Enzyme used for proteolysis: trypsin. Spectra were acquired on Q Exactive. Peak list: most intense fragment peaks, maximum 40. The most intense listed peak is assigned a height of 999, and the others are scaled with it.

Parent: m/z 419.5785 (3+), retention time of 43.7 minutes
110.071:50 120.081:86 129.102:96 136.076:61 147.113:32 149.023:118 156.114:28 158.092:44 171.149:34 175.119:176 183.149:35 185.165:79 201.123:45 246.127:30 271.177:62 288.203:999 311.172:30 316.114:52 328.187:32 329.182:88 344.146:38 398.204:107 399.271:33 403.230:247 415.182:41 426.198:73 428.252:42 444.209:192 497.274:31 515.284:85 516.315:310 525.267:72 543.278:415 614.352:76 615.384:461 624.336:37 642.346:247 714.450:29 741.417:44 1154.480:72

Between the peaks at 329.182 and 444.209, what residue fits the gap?
The gap equals 115.027 and corresponds to aspartate (D), which has a residue mass of 115.027.

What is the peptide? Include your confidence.
KAEDVVVIDLR (secure, 99%)

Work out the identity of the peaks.
158.092 (y1-NH3), 175.119 (y1), 271.177 (y2-NH3), 288.203 (y2), 311.172 (b3-H2O), 316.114 (internal AED), 328.187 (internal VID), 329.182 (b3), 344.146 (internal EDV), 403.230 (y3), 415.182 (internal AEDV), 426.198 (b4-H2O), 444.209 (b4), 515.284 (a5), 516.315 (y4), 525.267 (b5-H2O), 543.278 (b5), 614.352 (a6), 615.384 (y5), 624.336 (b6-H2O), 642.346 (b6), 714.450 (y6), 741.417 (b7)

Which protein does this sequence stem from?
Ribosomal silencing factor RsfS (rsfS, A0A0B7GYD0, Treponema phagedenis), residues 18 to 28.

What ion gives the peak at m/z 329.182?
Peak at m/z 329.182, assigned b3: the first 3 residues (KAE), charge 1+.

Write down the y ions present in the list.
y1, y2, y3, y4, y5 and y6.

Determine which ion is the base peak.
The peak at m/z 288.203 comes from y2, that is, the last 2 residues (LR), charge 1+.